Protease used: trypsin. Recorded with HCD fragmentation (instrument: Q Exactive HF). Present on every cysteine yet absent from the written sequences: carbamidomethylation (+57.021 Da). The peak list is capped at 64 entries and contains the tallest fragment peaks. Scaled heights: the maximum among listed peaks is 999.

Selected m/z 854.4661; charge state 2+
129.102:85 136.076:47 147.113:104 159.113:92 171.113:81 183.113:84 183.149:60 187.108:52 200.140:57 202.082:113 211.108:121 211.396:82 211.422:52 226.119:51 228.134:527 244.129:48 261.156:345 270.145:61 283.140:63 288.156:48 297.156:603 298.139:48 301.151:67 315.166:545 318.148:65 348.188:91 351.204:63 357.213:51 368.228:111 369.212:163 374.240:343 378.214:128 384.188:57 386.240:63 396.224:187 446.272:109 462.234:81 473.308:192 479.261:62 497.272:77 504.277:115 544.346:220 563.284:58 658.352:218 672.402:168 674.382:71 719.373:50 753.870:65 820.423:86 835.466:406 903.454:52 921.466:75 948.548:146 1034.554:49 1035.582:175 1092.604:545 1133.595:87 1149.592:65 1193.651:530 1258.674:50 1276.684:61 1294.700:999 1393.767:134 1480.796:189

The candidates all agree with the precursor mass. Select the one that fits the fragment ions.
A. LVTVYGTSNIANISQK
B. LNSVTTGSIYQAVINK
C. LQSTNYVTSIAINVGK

The answer is B. A count of matched b and y ions gives 1 for A, 16 for B and 1 for C.

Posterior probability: 0.99
Identified fragments:
ion	m/z
y1	147.113
y2	261.156
y3	374.240
y4	473.308
y5	544.346
y6	672.402
y7	835.466
y8	948.548
y9	1035.582
y10	1092.604
y11	1193.651
y12	1294.700
y13	1393.767
y14	1480.796
b2	228.134
b3	315.166
y1-H2O	129.102
y2-NH3	244.129
y3-NH3	357.213
y12-H2O	1276.684
b2-NH3	211.108
b3-H2O	297.156
b3-NH3	298.139
b4-H2O	396.224
b5-H2O	497.272
a2	200.140
int SV-CO	159.113
int AV	171.113
int SV	187.108
int NS	202.082
int SVT-H2O	270.145
int NSV-H2O	283.140
int SVT	288.156
int NSV	301.151
int YQAV	462.234
immonium Y	136.076